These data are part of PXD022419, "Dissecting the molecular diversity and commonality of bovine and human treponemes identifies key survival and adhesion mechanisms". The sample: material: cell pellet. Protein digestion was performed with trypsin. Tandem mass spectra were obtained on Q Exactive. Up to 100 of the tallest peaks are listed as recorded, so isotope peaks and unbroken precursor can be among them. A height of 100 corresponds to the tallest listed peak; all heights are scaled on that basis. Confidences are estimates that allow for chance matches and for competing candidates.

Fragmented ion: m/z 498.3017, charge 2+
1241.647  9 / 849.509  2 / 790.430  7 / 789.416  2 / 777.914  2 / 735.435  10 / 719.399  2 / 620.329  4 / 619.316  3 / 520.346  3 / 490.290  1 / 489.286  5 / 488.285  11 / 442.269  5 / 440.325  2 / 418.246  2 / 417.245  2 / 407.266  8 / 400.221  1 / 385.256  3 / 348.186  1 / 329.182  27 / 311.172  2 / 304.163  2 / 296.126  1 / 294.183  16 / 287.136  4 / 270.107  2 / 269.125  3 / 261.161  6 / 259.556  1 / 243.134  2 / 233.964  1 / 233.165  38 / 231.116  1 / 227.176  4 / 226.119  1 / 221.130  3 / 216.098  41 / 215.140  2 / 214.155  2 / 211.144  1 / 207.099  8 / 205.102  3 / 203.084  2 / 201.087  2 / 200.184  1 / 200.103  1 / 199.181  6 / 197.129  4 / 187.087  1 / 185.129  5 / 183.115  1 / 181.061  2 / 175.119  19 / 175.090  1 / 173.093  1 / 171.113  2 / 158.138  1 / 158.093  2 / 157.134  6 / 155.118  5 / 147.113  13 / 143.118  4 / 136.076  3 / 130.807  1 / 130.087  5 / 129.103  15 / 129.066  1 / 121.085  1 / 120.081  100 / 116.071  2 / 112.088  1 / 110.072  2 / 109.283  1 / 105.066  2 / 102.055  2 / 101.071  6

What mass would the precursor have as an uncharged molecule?
994.589 Da, where the mass equals 2 times (m/z − 1.00728).

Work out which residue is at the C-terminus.
Lysine, K.

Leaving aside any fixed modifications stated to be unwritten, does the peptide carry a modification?
None.

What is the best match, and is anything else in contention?
FISQIIFK
Probability: 99%

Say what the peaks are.
y1 at 147.113, y2 at 294.183, y3 at 407.266, y4 at 520.346, y6 at 735.435, b2 at 261.161, b3 at 348.186, y1-18 at 129.103, y1-17 at 130.087, a2 at 233.165, int II-28 at 199.181, int SQ at 216.098, int II at 227.176, int ISQ-18 at 311.172, int ISQ at 329.182, int ISQI at 442.269, immonium Q at 101.071, immonium F at 120.081, immonium F isotope at 121.085, int II-28 isotope at 200.184

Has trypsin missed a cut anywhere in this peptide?
Missed sites: 0.

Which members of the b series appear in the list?
b2 and b3.

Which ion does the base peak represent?
That peak, m/z 120.081, is immonium F: the immonium ion of phenylalanine.